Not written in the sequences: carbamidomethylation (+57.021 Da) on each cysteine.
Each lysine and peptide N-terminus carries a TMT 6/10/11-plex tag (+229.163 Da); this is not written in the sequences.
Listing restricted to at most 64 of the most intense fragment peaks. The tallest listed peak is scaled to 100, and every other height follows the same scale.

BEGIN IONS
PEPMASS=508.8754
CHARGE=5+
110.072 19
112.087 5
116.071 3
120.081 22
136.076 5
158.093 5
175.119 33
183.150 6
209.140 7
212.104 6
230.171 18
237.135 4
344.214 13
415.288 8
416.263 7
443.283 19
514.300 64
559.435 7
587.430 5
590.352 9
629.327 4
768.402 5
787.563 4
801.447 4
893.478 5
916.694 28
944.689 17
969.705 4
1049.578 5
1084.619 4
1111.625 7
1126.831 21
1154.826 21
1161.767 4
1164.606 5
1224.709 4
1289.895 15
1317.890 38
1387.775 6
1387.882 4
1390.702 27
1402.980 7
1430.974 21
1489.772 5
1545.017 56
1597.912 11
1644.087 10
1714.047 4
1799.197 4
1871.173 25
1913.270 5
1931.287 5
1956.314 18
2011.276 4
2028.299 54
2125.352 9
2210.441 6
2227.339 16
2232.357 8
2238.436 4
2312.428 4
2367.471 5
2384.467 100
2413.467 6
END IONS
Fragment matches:
175.119  y1 +R
416.263  y4 +GAI
893.478  y8
1049.578  y9 +R
1164.606  y10 +D
1390.702  y12 +PE
1489.772  y13 +V
344.214  b1 +N
443.283  b2 +V
590.352  b3 +F
801.447  b5 +PN
158.093  y1-NH3
415.288  a2
110.072  H immonium
112.087  R-NH3 immonium
120.081  F immonium
230.171  cleaved tag
Candidates, best first:
1. NVFPNLHVPEDRPGWHGAIR	0.99
Modifications: only the fixed ones
Formula: C113[13C]4H175N34[15N]O29
Calculated mass: 2539.3399 Da
Precursor mass error: +0.3 ppm
Matched intensity: 24%
Bond coverage: 11 of 19
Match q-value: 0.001
From protein: Polypeptide N-acetylgalactosaminyltransferase 4 (GALNT4, Q8N4A0)
Position in protein: 430-449
Taxon: Homo sapiens
Neutral mass: 2539.341 Da
Order not shown by the fragments: P4-N5, L6-H7, P9-E10, P13-H16, G17-I19

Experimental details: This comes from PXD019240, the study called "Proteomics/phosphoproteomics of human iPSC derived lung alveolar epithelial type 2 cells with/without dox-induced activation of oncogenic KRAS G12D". Organism: Homo sapiens. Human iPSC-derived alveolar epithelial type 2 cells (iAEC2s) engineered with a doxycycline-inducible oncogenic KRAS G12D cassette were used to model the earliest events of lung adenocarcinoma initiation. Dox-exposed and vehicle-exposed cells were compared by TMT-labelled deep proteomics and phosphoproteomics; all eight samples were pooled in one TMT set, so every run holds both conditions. Recorded for this sample: strain: iPSC line with NKX2-1 GFP and SFTPC tdTomato reporters; material: iPSC-derived alveolar epithelial type 2 cells; genotype: doxycycline-inducible KRAS G12D in AAVS1; extract: whole proteome; tmt mix: doxycycline vs vehicle. Proteolytic enzyme: trypsin. Which instrument? Q Exactive HF-X. Charge deconvolution was applied to those fragments whose charge was readable.